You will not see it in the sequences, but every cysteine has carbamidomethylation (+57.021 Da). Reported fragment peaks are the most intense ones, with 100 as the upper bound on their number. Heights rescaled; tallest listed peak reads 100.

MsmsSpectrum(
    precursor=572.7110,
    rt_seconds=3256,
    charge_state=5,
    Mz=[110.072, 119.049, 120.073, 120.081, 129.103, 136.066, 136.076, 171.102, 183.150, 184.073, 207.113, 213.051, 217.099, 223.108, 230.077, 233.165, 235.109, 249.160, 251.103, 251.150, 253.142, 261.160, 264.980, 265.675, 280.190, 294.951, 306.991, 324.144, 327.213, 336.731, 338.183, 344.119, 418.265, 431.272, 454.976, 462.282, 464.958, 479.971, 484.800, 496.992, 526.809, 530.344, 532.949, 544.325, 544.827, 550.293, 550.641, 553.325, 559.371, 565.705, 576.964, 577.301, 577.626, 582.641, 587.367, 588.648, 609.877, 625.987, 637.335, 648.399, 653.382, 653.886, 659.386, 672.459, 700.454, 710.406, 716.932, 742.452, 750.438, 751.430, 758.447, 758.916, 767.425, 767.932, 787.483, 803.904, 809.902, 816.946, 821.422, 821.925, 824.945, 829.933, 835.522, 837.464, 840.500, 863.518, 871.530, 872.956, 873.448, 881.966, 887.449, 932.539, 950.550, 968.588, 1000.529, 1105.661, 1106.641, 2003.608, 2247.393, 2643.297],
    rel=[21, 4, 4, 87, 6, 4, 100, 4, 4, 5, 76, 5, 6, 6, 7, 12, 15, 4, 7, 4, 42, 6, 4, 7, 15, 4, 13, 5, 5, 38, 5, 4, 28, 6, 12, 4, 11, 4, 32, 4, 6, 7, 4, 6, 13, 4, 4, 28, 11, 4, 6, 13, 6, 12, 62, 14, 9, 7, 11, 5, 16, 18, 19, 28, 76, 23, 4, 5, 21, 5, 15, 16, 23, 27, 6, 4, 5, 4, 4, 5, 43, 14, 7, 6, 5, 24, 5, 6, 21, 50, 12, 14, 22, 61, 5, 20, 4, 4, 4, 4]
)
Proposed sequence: LGRLFLYSFNDNNSIHPLVEVQRK (confidence 0.99)
Formula: C130H203N37O36 | Precursor error: -0.2 ppm | Share of listed intensity explained: 71% | Order not shown by the fragments: L1-R3, L4-F5, Q22-K24
Fragment annotation:
110.072: H immonium
120.081: F immonium
129.103: y1-H2O
136.076: Y immonium
207.113: int SF-CO
217.099: int SF-H2O
223.108: int YS-CO
230.077: int ND
233.165: int LF-CO
235.109: int SF
251.103: int YS
251.150: int IH
261.160: int LF
265.675: y4^2
327.213: b3
338.183: int SIH
344.119: int NDN
431.272: y3
484.800: y8^2
530.344: y4
544.325: y9-H2O^2
550.293: y14^3
553.325: y9^2
559.371: a5
587.367: b5
609.877: y10^2
637.335: y16^3
653.382: y11^2
653.886: y11^2 13C
659.386: y5
672.459: a6
700.454: b6
710.406: y12^2
758.447: y6
758.916: y13-NH3^2
767.425: y13^2
767.932: y13^2 13C
824.945: y14^2
835.522: a7
863.518: b7
871.530: y7
872.956: y15-H2O^2
873.448: y15-NH3^2
881.966: y15^2
932.539: b8-H2O
950.550: b8
968.588: y8
1105.661: y9

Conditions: This one is from Homo sapiens. Peptides were produced with trypsin as the protease. MS/MS fragmentation: HCD.